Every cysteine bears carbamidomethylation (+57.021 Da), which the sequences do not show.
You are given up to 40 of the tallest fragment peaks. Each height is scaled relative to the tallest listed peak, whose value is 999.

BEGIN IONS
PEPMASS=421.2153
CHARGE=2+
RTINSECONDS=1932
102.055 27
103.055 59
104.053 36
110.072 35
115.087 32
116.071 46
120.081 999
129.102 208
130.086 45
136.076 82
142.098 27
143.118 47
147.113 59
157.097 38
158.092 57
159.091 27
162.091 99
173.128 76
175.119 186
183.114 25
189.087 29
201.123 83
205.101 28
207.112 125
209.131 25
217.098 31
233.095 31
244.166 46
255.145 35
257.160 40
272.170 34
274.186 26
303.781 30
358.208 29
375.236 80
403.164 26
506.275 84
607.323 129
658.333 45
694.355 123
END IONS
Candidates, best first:
* FSTMTVR, probability 99%
Modifications: none; Molecular formula: C36H60N10O11S; Calculated monoisotopic mass: 840.4164 Da; Matched intensity: 67%; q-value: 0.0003; Protein: Titin (sls, Q9I7U4); Species: Drosophila melanogaster; Stretches of unproven order: none
Annotation: 104.053 [imm. M], 120.081 [imm. F], 158.092 [y1-17], 173.128 [int TV-28], 175.119 [y1], 183.114 [int TV-18], 189.087 [int ST], 201.123 [int TV], 205.101 [int TM-28], 207.112 [a2], 217.098 [b2-18], 233.095 [int TM], 257.160 [y2-17], 274.186 [y2], 358.208 [y3-17], 375.236 [y3], 506.275 [y4], 607.323 [y5], 694.355 [y6]

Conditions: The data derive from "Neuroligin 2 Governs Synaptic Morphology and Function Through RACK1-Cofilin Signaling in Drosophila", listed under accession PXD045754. Sampled organism(s): Drosophila melanogaster. enzyme=trypsin. Spectra were acquired by HCD fragmentation; the instrument was Q Exactive.